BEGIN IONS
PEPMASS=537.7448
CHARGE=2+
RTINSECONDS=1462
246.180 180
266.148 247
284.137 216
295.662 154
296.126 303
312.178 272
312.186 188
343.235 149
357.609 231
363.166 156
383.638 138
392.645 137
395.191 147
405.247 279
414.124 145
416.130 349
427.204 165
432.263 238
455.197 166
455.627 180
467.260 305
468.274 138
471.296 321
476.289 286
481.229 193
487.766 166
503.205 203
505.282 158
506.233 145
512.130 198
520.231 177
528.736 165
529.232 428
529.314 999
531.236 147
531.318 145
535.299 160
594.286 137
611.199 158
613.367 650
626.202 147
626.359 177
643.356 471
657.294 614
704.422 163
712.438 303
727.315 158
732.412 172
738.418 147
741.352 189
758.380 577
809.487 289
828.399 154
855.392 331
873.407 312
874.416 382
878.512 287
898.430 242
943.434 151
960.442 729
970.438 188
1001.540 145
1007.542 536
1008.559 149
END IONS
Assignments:
- y2, 246.180
- y3, 432.263
- y4, 529.314
- y5, 643.356
- y6, 758.380
- y7, 873.407
- y8, 960.442
- y6-NH3, 741.352
- y7-H2O, 855.392
- y8-NH3, 943.434
- b4-H2O, 414.124
- b6-NH3, 626.202
- prec-H2O^2, 528.736
- prec-NH3^2, 529.232
Candidate: NSN(deam)DNPWVK (confidence 0.98)
Modifications: deamidation on N3
Monoisotopic mass: 1073.4778 Da
Mass error: -2.5 ppm
Share of listed intensity explained: 31%
Protein match: Cytochrome c1 (CCNA_00507, A0A0H3C704)
Residues: 87-95
Precursor neutral mass: 1073.475 Da

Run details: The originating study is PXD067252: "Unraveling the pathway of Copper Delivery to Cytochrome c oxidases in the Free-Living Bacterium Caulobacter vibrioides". The sample was sourced from Caulobacter vibrioides NA1000. Conditions of this sample: strain: NA1000; material: whole cells. For digestion, trypsin was used. Acquired on timsTOF Pro.